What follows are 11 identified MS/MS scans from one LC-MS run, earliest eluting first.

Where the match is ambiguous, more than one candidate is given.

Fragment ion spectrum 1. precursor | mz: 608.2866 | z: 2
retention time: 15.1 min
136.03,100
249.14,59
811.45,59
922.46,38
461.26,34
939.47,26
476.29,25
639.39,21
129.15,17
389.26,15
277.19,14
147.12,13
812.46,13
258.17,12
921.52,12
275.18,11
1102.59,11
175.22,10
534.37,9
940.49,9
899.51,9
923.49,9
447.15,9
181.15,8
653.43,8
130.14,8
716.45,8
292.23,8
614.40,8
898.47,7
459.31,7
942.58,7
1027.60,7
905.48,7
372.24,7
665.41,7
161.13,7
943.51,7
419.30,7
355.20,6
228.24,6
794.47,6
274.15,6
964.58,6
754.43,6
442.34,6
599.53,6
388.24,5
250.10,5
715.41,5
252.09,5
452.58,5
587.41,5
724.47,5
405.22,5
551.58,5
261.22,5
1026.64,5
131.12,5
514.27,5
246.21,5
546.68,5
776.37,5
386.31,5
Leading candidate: LYQGDYSNQK
Certainty: very strong
Share of listed intensity explained: 68%
Precursor neutral mass: 1214.559 Da
Interpreted peaks:
y1	147.12
y2	275.18
y3	389.26
y4	476.29
y5	639.39
y6	754.43
y7	811.45
y8	939.47
y9	1102.59
b2	277.19
b3	405.22
y1-H2O	129.15
y2-NH3	258.17
y3-NH3	372.24
y4-NH3	459.31
y7-NH3	794.47
y8-H2O	921.52
y8-NH3	922.46
y8-H2O++	461.26
b3-NH3	388.24
a2	249.14
Imm-Y	136.03
y7 isotope	812.46
y8-NH3 isotope	923.49
y8 isotope	940.49

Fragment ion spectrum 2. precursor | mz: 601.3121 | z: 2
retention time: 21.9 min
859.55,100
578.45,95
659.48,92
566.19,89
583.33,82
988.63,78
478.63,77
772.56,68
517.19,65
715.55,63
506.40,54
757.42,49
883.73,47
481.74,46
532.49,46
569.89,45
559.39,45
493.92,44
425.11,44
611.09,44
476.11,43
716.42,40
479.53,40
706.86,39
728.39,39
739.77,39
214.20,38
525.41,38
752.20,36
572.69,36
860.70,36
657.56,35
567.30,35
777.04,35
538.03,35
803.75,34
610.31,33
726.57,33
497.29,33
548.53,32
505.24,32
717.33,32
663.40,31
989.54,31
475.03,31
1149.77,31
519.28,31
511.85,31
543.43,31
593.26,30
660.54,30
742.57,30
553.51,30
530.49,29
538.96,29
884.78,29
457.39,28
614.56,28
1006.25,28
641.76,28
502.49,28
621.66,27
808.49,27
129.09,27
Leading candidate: VNESIENIGAR
Certainty: strong
Share of listed intensity explained: 20%
Precursor neutral mass: 1200.610 Da
Interpreted peaks:
y5	530.49
y6	659.48
y7	772.56
y8	859.55
y9	988.63
b2	214.20
b5	543.43
y6 isotope	660.54
y8 isotope	860.70
y9 isotope	989.54

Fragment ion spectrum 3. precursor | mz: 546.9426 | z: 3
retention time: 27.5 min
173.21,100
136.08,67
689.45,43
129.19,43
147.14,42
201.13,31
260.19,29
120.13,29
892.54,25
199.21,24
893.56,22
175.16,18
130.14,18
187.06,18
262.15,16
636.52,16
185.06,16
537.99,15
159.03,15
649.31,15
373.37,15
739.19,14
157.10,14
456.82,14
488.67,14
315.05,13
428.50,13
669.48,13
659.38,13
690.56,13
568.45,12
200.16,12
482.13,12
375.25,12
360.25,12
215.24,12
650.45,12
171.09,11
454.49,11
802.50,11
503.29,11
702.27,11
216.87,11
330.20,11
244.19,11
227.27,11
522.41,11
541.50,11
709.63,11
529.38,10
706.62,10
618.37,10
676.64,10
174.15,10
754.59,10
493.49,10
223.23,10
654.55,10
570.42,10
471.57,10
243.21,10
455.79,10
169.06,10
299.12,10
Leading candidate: YGM(+15.99)NLNQIADKIDK
Certainty: very strong
Share of listed intensity explained: 28%
Precursor neutral mass: 1637.806 Da
Interpreted peaks:
y1	147.14
y2	262.15
y3	375.25
y4	503.29
y5	618.37
y6	689.45
y7	802.50
y11++	636.52
b4	482.13
y1-H2O	129.19
y2-H2O	244.19
Imm-Y	136.08
y6 isotope	690.56

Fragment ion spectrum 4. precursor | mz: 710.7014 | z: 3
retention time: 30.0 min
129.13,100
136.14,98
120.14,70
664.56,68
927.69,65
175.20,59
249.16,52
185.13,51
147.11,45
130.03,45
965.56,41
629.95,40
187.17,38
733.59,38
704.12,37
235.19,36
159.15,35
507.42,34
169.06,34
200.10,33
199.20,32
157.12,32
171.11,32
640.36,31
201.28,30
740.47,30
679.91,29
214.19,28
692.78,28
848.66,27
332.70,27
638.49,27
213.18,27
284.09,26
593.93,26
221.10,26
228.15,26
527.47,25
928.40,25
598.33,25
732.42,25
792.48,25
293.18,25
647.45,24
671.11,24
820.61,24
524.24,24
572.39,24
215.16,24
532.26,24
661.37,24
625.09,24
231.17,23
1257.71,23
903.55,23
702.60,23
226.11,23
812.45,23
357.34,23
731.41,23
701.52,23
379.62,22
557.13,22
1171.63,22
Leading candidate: YLAGFIHASYSQQPHLAAR
Certainty: strong
Share of listed intensity explained: 33%
Precursor neutral mass: 2129.082 Da
Interpreted peaks:
y1	175.20
y3++	159.15
y5++	284.09
y6	664.56
y6++	332.70
y7	792.48
y11	1257.71
y13++	733.59
y17++	927.69
y1-H2O	157.12
y2-H2O	228.15
y8-NH3	903.55
a2	249.16
a5	524.24
b6-H2O or y6-NH3	647.45
Imm-F	120.14
Imm-Y	136.14

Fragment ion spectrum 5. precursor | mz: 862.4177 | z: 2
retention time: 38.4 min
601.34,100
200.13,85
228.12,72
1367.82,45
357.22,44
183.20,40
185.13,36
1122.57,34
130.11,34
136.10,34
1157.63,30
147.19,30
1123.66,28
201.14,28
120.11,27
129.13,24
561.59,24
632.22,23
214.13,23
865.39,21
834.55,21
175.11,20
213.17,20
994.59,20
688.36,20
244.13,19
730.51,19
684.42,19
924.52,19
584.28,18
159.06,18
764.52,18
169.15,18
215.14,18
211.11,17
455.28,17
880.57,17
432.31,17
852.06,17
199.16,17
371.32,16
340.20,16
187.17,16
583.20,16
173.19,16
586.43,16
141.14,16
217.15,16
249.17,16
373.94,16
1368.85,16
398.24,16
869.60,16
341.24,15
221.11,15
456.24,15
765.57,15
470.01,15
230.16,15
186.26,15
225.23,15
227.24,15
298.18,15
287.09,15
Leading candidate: NIEPIYETYPGWNK
Certainty: very strong
Share of listed intensity explained: 46%
Precursor neutral mass: 1722.821 Da
Interpreted peaks:
y1	147.19
y5	601.34
y6	764.52
y7	865.39
y8	994.59
y9	1157.63
y11	1367.82
y11++	684.42
b2	228.12
b3	357.22
b6	730.51
y1-H2O	129.13
y1-NH3	130.11
y2-NH3	244.13
y5-NH3	584.28
b2-NH3	211.11
b3-NH3	340.20
a2	200.13
Imm-Y	136.10
Imm-W	159.06
y11 isotope	1368.85

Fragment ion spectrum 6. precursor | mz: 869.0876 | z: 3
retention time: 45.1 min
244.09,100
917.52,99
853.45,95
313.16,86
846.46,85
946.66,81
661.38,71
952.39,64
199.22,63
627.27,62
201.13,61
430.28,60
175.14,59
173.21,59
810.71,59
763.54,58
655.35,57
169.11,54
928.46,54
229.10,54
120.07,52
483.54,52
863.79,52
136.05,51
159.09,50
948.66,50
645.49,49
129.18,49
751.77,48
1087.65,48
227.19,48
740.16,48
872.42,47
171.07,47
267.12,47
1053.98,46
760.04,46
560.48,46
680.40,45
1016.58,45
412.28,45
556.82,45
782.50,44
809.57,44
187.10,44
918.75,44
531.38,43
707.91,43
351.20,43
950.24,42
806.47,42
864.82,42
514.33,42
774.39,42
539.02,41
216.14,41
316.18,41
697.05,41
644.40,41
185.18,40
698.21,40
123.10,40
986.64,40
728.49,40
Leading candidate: NESVTILTATSGDTGAAVANAFYGM(+15.99)K
Certainty: strong
Share of listed intensity explained: 29%
Precursor neutral mass: 2604.241 Da
Interpreted peaks:
y3	351.20
y4	514.33
y5	661.38
y7	846.46
y8	917.52
y9	1016.58
y10	1087.65
b2	244.09
b4	430.28
b5	531.38
b6	644.40
b13++	645.49
b16++	760.04
y1-H2O	129.18
a2	216.14
Imm-F	120.07
Imm-Y	136.05

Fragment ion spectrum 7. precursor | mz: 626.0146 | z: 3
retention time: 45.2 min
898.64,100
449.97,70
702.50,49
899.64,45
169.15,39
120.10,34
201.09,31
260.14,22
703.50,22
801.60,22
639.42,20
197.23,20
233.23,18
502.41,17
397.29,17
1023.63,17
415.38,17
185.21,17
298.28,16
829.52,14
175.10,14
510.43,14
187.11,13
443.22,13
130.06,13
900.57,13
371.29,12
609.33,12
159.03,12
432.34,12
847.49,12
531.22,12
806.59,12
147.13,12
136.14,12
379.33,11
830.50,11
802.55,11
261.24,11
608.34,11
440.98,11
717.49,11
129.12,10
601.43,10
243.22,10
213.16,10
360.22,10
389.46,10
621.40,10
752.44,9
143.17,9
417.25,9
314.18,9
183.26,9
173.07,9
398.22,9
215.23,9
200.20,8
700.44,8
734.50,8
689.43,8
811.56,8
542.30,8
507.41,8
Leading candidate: IFTEEGTSIPVTVIELK
Certainty: very strong
Share of listed intensity explained: 45%
Precursor neutral mass: 1875.022 Da
Interpreted peaks:
y1	147.13
y2	260.14
y4	502.41
y5	601.43
y6	702.50
y7	801.60
y8	898.64
y8++	449.97
y1-H2O	129.12
y3-H2O	371.29
b8-H2O	847.49
a2	233.23
b2-H2O or y2-NH3	243.22
Imm-F	120.10
y6 isotope	703.50
y7 isotope	802.55
y8 isotope	899.64

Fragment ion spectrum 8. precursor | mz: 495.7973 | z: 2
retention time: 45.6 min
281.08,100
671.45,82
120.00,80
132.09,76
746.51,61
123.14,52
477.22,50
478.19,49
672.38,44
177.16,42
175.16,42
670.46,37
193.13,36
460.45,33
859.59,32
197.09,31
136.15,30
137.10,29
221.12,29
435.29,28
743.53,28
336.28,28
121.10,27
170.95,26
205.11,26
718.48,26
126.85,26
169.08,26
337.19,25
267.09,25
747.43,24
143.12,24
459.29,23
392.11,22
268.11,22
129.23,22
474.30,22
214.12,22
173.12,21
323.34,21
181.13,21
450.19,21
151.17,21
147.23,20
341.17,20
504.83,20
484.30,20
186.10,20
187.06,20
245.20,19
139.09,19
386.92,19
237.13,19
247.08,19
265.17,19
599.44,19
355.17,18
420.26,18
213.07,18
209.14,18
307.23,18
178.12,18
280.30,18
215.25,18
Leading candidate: KILEDFLL
Certainty: very strong
Share of listed intensity explained: 19%
Precursor neutral mass: 989.580 Da
Interpreted peaks:
y1	132.09
y2	245.20
b3	355.17
b4	484.30
b5	599.44
b6	746.51
b7	859.59
a2	214.12
Imm-F	120.00
b6 isotope	747.43

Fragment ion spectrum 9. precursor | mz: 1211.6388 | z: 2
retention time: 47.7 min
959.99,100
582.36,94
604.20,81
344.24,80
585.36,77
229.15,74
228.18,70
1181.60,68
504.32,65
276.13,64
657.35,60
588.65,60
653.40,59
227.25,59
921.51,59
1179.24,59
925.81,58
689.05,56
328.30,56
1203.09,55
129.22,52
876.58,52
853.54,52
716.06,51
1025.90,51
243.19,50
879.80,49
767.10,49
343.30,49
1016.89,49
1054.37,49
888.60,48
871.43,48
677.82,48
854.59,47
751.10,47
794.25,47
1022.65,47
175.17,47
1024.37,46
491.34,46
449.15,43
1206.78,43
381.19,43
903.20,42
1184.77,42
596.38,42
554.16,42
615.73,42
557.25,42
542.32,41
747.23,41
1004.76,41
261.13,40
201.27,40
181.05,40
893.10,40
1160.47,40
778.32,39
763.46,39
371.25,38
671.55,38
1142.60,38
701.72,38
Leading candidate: NNDFIILDSINNQILINPSHK
Certainty: strong
Share of listed intensity explained: 19%
Precursor neutral mass: 2421.263 Da
Interpreted peaks:
y3	371.25
y5	582.36
y8	921.51
y15++	853.54
b2	229.15
b3	344.24
b4	491.34
b5	604.20
a2	201.27
precursor-H2O++	1203.09

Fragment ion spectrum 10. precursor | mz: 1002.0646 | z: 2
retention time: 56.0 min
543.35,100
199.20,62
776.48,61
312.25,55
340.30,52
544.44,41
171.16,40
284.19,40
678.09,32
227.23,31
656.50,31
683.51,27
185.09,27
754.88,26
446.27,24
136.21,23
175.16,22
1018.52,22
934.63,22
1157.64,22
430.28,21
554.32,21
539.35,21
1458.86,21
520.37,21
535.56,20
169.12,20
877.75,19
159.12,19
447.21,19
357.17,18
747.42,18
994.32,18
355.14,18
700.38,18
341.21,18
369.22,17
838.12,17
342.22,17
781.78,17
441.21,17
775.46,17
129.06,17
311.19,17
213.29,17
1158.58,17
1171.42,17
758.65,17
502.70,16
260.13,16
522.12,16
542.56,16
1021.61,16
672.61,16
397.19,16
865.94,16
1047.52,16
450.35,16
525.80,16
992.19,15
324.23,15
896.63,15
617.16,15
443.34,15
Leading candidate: VVLAYSGGLDTSAIIPWLK
Certainty: strong
Share of listed intensity explained: 32%
Precursor neutral mass: 2002.115 Da
Interpreted peaks:
y2	260.13
y3	446.27
y4	543.35
y5	656.50
b2	199.20
b3	312.25
b8	747.42
y1-H2O	129.06
a2	171.16
a3	284.19
Imm-Y	136.21
Imm-W	159.12
y4 isotope	544.44

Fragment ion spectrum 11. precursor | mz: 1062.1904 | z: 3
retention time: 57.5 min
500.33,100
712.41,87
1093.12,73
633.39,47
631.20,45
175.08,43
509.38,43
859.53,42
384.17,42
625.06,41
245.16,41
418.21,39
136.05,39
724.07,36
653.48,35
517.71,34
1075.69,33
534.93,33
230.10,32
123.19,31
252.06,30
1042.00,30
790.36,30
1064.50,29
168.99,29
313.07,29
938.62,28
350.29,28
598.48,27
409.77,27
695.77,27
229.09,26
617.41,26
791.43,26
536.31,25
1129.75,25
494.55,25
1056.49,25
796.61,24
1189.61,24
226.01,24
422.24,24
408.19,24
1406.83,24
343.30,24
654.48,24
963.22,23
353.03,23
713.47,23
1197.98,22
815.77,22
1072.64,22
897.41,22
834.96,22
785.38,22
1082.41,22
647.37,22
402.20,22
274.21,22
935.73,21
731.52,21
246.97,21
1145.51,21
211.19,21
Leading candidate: TQLQDEINHTLLYIQDNATNFPDPIDR
Certainty: strong
Share of listed intensity explained: 24%
Precursor neutral mass: 3183.549 Da
Interpreted peaks:
y1	175.08
y4	500.33
y6	712.41
y7	859.53
y10	1145.51
b2	230.10
b3	343.30
b11++	647.37
b12	1406.83
b13++	785.38
Imm-Y	136.05
y6 isotope	713.47

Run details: The sample comes from Buchnera aphidicola str. APS (Acyrthosiphon pisum). Tests a procedure to isolate flagellum basal body complexes from the membrane of the aphid endosymbiont Buchnera aphidicola. Samples were taken at five successive purification steps (lysate, pH 10, first spin, third spin, final pellet) and analysed by proteomics to follow the enrichment of flagellum-related proteins. The sample: strain: APS (symbiont of Acyrthosiphon pisum); material: Buchnera cells isolated from pea aphids; host: Acyrthosiphon pisum line LSR1, 4th instar. The digest was prepared with trypsin. Mass spectrometer: Orbitrap Fusion. The fragment scans are low resolution (about ±0.5 m/z).